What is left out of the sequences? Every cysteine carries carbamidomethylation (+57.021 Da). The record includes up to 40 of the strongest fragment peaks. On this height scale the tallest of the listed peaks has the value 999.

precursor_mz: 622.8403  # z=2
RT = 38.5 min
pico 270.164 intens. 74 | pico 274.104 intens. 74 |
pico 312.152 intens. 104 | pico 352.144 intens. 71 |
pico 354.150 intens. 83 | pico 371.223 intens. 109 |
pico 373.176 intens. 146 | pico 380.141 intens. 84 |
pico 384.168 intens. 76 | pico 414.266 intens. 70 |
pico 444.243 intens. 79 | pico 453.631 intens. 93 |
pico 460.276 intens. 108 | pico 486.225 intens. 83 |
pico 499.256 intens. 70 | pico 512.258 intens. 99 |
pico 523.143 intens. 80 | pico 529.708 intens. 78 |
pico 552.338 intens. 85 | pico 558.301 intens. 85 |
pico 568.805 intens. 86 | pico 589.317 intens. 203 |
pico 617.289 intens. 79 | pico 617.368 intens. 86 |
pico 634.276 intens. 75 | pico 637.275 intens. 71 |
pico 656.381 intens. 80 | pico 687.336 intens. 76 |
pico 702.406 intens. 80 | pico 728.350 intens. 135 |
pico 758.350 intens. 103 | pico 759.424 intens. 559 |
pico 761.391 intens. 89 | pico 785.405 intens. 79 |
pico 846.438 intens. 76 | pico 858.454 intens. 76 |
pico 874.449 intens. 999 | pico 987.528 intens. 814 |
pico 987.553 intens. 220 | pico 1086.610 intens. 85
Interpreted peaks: 460.28 y4, 589.32 y5, 702.41 y6, 759.42 y7, 874.45 y8, 987.53 y9, 1086.61 y10, 371.22 b4, 785.41 b8
Top hit: SAVIDGLEAELK [confident, 99%]
Mods: none
Chemical formula: C54H93N13O20
Share of listed intensity explained: 52%
Bond coverage: 7 of 11
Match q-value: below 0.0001
Protein: GT1/WbuB-like N-acetyl-L-fucosamine transferase (CCNA_03998, A0A0H3IZA3)
Residues whose order the peaks leave open: S1-A2, A9-K12

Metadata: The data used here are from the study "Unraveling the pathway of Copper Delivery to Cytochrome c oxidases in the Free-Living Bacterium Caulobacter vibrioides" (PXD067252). Sample organism: Caulobacter vibrioides NA1000. Conditions of this sample: strain: NA1000; material: whole cells. Enzymatic digestion was performed using trypsin. The instrument in this experiment was timsTOF Pro.